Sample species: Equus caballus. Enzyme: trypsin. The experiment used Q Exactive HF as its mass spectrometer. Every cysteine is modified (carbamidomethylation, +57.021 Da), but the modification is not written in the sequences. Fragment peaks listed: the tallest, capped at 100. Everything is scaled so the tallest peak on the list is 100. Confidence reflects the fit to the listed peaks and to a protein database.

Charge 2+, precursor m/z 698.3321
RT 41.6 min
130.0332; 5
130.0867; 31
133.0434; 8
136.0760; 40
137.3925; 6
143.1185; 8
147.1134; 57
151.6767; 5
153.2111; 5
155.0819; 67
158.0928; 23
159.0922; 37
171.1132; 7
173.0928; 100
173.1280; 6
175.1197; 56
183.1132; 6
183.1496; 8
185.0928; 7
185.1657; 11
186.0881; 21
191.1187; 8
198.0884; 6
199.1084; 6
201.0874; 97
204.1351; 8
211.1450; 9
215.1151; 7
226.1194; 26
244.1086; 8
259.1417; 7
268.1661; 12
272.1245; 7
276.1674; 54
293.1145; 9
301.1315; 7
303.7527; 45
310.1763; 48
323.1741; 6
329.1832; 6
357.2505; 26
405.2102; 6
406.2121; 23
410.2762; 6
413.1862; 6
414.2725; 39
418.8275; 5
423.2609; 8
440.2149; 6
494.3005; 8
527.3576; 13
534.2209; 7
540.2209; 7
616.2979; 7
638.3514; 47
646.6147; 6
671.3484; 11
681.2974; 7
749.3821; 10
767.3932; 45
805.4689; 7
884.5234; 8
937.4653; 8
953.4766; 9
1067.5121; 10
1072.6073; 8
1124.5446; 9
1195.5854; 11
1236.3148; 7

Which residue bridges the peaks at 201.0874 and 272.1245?
Taking the difference yields 71.0371, in agreement with alanine (A), residue mass 71.0371.

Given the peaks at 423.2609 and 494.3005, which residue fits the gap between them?
Gap 71.0396: alanine (A), residue mass 71.0371.

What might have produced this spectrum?
AEAGGGWEGSALYK [almost certain]

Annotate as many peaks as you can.
mz,ion
173.0928,a2
201.0874,b2
147.1134,y1
310.1763,y2
638.3514,y6
767.3932,y7
136.0760,Imm-Y
159.0922,Imm-W
130.0867,y1-17
186.0881,int(AGG)
1195.5854,y12
749.3821,y7-18
1067.5121,y10
1124.5446,y11
953.4766,y8
423.2609,y3
244.1086,int(GW)
494.3005,y4
272.1245,b3
301.1315,int(GGW)
329.1832,int(GSAL)

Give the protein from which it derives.
WW domain binding protein 2 (WBP2, F7AXK1), residues 98 to 111.

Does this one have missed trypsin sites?
Zero.

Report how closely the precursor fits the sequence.
The mass error is +2.2 ppm, as the calculated m/z is 698.3306.